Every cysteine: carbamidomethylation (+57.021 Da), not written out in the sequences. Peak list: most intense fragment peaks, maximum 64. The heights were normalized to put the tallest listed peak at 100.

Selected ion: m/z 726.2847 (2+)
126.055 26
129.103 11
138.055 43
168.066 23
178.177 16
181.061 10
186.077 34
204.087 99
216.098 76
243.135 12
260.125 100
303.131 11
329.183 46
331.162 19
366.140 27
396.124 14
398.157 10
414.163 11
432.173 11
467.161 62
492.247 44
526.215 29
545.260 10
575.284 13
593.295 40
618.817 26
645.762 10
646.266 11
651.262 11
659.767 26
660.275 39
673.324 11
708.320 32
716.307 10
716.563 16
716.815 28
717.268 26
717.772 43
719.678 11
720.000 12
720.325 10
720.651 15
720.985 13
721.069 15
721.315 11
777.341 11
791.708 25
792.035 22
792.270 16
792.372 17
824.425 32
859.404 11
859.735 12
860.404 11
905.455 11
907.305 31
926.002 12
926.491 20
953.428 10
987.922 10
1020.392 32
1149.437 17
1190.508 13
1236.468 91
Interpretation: SQSELDDQHDYD, 99%
Modifications: none
Elemental formula: C58H82N16O28
Calculated monoisotopic mass: 1450.5484 Da
Share of listed intensity explained: 25%
Cleavages seen: 5 of 11
Taxon: Mus musculus
Annotated peaks:
mz,ion
907.305,y7
1020.392,y8
1149.437,y9
1236.468,y10
216.098,b2
303.131,b3
432.173,b4
545.260,b5
659.767,b11(2+)
414.163,b4-H2O
717.772,parent-NH3(2+)
660.275,b11(2+)+i

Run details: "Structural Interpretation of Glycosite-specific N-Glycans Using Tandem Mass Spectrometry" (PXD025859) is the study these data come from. Sample conditions: organism: Mus musculus; material: brain; treatment: sialidase. Digest: trypsin. How were the spectra acquired? On Orbitrap Fusion Lumos, using HCD.